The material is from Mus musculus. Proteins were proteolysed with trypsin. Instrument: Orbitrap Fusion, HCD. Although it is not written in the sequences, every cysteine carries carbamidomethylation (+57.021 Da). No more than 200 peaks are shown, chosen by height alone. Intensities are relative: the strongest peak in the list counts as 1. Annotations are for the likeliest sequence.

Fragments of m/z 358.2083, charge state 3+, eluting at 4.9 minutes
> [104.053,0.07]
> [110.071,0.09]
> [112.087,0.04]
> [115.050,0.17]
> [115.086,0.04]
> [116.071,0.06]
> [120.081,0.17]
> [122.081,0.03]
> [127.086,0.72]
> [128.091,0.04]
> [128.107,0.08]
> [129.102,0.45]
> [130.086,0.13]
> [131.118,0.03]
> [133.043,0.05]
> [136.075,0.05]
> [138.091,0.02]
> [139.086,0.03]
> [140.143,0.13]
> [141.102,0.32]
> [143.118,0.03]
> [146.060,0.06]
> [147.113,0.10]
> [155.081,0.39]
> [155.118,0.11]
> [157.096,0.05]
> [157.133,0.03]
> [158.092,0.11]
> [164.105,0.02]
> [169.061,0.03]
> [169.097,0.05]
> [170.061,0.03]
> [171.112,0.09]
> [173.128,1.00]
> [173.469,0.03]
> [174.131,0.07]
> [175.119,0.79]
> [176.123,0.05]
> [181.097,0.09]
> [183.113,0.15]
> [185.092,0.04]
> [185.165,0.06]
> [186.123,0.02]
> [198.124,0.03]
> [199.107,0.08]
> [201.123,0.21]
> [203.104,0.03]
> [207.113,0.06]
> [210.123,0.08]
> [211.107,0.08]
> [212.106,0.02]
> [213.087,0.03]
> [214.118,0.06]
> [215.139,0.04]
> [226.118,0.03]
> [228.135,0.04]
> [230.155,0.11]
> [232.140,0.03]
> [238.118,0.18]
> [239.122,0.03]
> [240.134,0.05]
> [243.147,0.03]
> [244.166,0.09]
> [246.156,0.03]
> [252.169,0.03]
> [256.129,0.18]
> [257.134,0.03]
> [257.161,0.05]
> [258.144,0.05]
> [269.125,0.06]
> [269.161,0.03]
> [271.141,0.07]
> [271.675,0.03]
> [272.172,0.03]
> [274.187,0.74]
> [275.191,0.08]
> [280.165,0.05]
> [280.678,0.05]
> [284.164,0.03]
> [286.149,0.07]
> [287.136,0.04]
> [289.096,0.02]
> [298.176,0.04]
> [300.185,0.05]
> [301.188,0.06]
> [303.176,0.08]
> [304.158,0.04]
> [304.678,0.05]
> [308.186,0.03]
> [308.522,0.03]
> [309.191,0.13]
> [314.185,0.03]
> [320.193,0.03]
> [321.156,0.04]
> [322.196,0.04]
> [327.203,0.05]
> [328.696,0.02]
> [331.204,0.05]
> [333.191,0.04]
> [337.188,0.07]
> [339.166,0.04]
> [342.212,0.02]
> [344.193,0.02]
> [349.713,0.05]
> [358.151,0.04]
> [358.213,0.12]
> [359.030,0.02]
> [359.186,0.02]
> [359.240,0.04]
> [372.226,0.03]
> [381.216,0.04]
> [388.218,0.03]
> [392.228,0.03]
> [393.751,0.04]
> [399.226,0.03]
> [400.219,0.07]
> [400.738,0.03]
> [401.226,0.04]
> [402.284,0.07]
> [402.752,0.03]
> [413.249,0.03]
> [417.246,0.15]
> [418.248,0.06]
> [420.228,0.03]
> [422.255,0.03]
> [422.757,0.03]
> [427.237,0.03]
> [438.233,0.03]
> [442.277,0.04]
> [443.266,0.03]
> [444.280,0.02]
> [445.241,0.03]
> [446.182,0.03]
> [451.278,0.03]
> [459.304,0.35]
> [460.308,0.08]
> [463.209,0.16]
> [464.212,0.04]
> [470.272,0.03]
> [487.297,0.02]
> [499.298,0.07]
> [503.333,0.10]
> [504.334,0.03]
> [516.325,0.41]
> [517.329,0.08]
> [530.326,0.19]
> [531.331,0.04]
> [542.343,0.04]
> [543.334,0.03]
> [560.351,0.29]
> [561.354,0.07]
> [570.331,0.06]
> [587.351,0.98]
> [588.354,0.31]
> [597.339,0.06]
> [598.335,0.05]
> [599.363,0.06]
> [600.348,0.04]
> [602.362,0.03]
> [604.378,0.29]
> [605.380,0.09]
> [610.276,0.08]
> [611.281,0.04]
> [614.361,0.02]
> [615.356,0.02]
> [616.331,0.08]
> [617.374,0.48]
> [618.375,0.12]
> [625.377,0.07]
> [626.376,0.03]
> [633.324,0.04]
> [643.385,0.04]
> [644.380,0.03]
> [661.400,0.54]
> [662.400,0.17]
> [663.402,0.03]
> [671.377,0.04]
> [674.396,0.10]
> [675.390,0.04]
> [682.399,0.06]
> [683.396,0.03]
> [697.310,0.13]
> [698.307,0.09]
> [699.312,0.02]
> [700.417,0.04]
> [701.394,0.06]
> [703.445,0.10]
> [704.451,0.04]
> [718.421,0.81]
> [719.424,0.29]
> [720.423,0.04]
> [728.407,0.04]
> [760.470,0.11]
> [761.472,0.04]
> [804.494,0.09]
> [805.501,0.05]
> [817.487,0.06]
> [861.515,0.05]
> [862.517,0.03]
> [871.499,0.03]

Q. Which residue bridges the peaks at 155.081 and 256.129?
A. Difference 101.048, in line with threonine (T) (residue mass 101.048).

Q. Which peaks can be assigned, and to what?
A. 175.12 y1 +R, 274.19 y2 +V, 516.33 y3 +K[GG], 617.37 y4 +T, 309.19 y4++, 718.42 y5 +T, 817.49 y6 +V, 155.08 b2 +GP, 256.13 b3 +T, 400.22 b7++, 158.09 y1-NH3, 257.16 y2-NH3, 499.30 y3-NH3, 599.36 y4-H2O, 600.35 y4-NH3, 300.19 y4-H2O++, 701.39 y5-NH3, 400.74 y6-NH3++, 238.12 b3-H2O, 337.19 b4-H2O, 438.23 b5-H2O, 127.09 a2, 228.14 a3, 280.17 PTV-H2O internal, 298.18 PTV internal, 399.23 PTVT internal, 445.24 TTK[GG] internal, 112.09 R-NH3 immonium, 128.09 a2 M+1, 176.12 y1 M+1, 239.12 b3-H2O M+1, 257.13 b3 M+1, 275.19 y2 M+1, 517.33 y3 M+1, 618.38 y4 M+1, 719.42 y5 M+1, 720.42 y5 M+2

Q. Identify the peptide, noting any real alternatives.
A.
  GPTVTTK[GG]VR, 0.99

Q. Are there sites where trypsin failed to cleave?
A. It has none.